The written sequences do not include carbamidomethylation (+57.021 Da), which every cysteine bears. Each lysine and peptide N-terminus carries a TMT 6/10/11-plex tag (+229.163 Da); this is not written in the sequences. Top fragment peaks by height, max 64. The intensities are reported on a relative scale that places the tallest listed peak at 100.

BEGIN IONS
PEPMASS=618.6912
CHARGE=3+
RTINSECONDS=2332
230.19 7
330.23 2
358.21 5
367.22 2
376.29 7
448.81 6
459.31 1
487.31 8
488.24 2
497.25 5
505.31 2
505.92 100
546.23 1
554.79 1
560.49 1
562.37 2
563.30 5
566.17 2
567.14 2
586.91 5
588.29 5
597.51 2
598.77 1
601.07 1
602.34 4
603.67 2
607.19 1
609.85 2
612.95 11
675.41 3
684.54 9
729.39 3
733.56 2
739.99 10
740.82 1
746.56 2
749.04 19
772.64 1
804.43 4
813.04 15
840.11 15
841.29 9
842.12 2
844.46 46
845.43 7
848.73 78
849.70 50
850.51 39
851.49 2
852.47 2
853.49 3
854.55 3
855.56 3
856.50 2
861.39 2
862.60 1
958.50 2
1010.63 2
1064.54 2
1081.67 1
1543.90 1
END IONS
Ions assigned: 376.29 (y1 +K); 733.56 (y2 +K); 367.22 (y2^2); 448.81 (y3^2 +Y); 1010.63 (y4 +N); 505.92 (y4^2); 563.30 (y5^2 +D); 684.54 (y7^2 +EI); 749.04 (y8^2 +E); 358.21 (b1 +Q); 487.31 (b2 +E); 729.39 (b4 +EI); 844.46 (b5 +D); 958.50 (b6 +N); 675.41 (y7-18^2); 330.23 (a1); 588.29 (a3); 739.99 (b8^2 or y8-18^2); 612.95 (precursor-18^3); 488.24 (b2 isotope); 845.43 (b5 isotope)
Match: QEEIDNYKK (prob. 0.99)
Mods: only the fixed ones; Elemental formula: C74[13C]12H139N16[15N]3O25; Monoisotopic mass: 1853.0503 Da; Precursor mass error: +0.8 ppm; Share of listed intensity explained: 48%; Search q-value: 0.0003; Species: Homo sapiens

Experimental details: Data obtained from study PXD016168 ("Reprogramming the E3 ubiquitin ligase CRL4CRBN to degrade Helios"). Organism of origin: Homo sapiens. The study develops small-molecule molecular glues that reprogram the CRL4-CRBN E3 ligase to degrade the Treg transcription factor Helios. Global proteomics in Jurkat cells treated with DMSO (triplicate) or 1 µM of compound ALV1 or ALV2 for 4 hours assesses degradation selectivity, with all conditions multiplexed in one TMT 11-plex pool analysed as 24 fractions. The sample: run type: fraction series; strain: Jurkat; material: cells; health: T-cell acute lymphoblastic leukemia cell line; time: 4 hours; tmt channels: vehicle (DMSO) x3, ALV1 1 µM, ALV2 1 µM; fraction: 7. Digestion of the proteins employed trypsin. Instrument: Orbitrap Fusion Lumos; fragmentation: CID. Fragments were measured at unit resolution, so match them within 0.5 m/z.